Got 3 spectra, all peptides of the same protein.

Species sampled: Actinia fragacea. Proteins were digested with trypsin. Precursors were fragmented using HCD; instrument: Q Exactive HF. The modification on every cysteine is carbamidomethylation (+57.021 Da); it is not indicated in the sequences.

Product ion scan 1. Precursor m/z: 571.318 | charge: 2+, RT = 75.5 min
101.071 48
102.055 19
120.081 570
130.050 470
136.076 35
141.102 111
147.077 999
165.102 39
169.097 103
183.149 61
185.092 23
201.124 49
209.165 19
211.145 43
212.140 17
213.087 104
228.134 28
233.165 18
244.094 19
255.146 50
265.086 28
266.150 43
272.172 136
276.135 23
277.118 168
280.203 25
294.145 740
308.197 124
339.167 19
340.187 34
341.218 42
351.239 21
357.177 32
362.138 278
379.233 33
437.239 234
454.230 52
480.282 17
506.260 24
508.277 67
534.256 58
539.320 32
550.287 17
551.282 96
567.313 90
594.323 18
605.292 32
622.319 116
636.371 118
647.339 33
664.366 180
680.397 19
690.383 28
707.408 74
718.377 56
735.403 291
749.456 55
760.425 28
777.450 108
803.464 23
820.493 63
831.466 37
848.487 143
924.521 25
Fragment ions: 101.07: Q immonium, 102.06: E immonium, 120.08: F immonium, 130.05: y1-NH3, 141.10: a2, 147.08: y1, 169.10: b2, 183.15: int(PL-CO), 211.15: int(PL), 228.13: int(NL), 244.09: int(EN), 266.15: b3, 276.14: y2-H2O, 277.12: y2-NH3, 294.15: y2, 308.20: int(PPL), 339.17: int(LEN-H2O), 340.19: int(PLE), 341.22: int(NLI), 351.24: a4, 357.18: int(LEN), 379.23: b4, 437.24: int(PPLE), 454.23: int(PLEN), 480.28: a5, 508.28: b5, 551.28: int(PPLEN), 567.31: int(PLENL), 594.32: a6, 605.29: b6-NH3, 622.32: b6, 664.37: int(PPLENL), 680.40: int(PLENLI), 707.41: a7, 718.38: b7-NH3, 735.40: b7, 820.49: a8, 831.47: b8-NH3, 848.49: b8
Rank 1: APPLENLIFQ
Confidence: 99%

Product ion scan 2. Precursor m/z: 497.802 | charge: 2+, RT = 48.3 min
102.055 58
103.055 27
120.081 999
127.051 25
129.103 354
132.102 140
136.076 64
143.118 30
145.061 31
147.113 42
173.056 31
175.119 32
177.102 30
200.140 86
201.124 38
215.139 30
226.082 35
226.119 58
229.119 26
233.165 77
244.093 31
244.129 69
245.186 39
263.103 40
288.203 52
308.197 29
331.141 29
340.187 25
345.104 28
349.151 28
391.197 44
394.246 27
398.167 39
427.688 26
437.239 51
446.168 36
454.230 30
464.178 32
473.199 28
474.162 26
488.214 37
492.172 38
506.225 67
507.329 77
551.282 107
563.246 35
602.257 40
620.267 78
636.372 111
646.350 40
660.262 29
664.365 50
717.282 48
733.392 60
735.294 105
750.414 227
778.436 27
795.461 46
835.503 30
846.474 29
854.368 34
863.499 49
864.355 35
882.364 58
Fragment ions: 102.06: E immonium, 132.10: y1, 200.14: b2, 245.19: y2, 308.20: int(PPL), 340.19: int(PLE), 394.25: b4, 437.24: int(PPLE), 454.23: int(PLEN), 507.33: b5, 551.28: int(PPLEN), 636.37: b6, 664.37: int(PPLENL), 733.39: b7-NH3, 750.41: b7, 778.44: y7-NH3, 795.46: y7, 835.50: a8, 846.47: b8-NH3, 863.50: b8
Rank 1: KAPPLENLI
Confidence: 99%

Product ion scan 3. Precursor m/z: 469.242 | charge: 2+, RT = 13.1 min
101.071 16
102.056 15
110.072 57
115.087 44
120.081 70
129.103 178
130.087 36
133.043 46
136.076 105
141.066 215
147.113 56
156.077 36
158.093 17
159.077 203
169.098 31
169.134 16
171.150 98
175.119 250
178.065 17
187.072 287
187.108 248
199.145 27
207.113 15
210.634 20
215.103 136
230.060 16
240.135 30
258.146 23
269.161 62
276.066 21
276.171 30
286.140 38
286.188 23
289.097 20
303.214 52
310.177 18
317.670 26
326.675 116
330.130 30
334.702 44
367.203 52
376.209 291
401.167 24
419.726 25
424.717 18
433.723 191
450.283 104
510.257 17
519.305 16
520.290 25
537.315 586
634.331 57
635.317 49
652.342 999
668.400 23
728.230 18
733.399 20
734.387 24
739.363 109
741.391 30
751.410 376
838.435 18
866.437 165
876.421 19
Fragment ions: 120.08: F immonium, 158.09: y1-NH3, 159.08: a2, 175.12: y1, 187.07: b2, 187.11: int(DV-CO), 215.10: int(DV), 258.15: a3, 269.16: y4^2, 276.17: int(FK), 286.14: b3, 286.19: y2-NH3, 303.21: y2, 317.67: y5-H2O^2, 326.68: y5^2, 330.13: int(DVD), 367.20: y6-H2O^2, 376.21: y6^2, 401.17: b4, 424.72: y7-H2O^2, 433.72: y7^2, 450.28: y3, 519.31: y4-H2O, 520.29: y4-NH3, 537.32: y4, 634.33: y5-H2O, 635.32: y5-NH3, 652.34: y5, 733.40: y6-H2O, 734.39: y6-NH3, 751.41: y6, 866.44: y7
Rank 1: ADVDSFKR
Confidence: 99%

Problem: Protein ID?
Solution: Tropomyosin-1-like (LOC116306804, A0A6P8J419, Actinia tenebrosa).

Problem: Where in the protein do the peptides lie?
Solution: ADVDSFKR (47-54), KAPPLENLI (209-217), APPLENLIFQ (210-219).

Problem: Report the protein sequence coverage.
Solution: Of 252 residues, they cover 19 (8%).